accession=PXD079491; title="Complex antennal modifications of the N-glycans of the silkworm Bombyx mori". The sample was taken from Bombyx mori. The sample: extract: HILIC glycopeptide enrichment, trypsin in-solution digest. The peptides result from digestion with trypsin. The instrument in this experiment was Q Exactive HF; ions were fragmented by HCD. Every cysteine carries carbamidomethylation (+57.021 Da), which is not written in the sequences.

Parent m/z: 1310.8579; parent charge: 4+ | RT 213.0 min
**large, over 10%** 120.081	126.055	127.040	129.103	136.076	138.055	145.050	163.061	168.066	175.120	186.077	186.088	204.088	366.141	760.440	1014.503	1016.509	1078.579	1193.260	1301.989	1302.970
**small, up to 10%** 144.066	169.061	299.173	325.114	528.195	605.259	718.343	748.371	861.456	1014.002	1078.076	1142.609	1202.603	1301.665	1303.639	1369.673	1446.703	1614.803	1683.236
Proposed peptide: unidentified